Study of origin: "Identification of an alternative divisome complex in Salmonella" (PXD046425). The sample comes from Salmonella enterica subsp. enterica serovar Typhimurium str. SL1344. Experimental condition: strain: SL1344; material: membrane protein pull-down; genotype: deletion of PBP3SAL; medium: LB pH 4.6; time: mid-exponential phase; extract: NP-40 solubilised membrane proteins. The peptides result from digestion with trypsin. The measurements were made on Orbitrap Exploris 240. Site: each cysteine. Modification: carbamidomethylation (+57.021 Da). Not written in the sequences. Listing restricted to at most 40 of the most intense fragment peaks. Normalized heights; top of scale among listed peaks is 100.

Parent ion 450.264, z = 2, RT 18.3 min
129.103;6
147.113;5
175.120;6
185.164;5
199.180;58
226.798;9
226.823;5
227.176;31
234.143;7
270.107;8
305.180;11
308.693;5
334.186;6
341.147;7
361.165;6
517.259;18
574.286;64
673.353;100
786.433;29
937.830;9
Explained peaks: y1 147.113, y2 234.143, y3 305.180, y5 517.259, y6 574.286, y7 673.353, y8 786.433, b2 227.176, y1-H2O 129.103, a2 199.180, int. GPD 270.107, int. GPDA 341.147
Peptide call: ILVGPDASK, 99%
Calculated monoisotopic mass: 898.5124 Da | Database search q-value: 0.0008